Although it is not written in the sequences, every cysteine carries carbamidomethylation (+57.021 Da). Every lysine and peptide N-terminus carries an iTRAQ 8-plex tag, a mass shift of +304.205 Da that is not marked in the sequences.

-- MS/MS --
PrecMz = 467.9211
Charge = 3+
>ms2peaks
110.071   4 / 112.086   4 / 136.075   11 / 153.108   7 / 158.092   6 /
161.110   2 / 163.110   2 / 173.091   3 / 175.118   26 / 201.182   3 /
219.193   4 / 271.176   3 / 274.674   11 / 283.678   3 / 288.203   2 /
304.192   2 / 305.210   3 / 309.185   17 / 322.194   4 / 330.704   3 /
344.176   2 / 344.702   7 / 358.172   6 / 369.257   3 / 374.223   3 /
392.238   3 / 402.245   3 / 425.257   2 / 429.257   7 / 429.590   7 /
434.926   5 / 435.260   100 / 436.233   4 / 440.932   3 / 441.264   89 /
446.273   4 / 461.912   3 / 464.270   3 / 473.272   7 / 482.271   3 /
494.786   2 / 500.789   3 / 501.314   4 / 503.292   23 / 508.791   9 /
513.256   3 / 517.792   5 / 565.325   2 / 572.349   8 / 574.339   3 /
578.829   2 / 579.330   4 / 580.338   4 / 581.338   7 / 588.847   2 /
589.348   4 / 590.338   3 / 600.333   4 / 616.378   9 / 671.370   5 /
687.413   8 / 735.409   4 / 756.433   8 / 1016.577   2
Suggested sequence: SRS[+79.9663]ALGSALR (very strong)
Mods: phosphorylation on S3 | Molecular formula: C48[13C]7H101N19[15N]O20P | Monoisotopic mass: 1400.7444 Da | Bond coverage: 8 of 9 | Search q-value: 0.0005 | Observed mass: 1400.741 Da | Order not shown by the fragments: S7-A8
Assignments: 435.26 = precursor-98(3+), 175.12 = y1, 503.29 = y5, 309.19 = b3-98(2+), 274.67 = b2(2+), 508.79 = b8-98(2+), 616.38 = y6, 687.41 = y7, 756.43 = y8-98, 344.70 = b4-98(2+), 473.27 = b7-98(2+), 358.17 = b3(2+), 158.09 = y1-17, 446.27 = y4, 112.09 = immonium R-17, 461.91 = precursor-18(3+), 271.18 = y2-17, 513.26 = b7-18(2+), 305.21 = cleaved tag, 392.24 = b1, 565.33 = b9-98(2+), 1016.58 = b8-98, 288.20 = y2

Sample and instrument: The sample was prepared from Phaeodactylum tricornutum. Proteolysis: trypsin. Data were collected on LTQ Orbitrap Velos.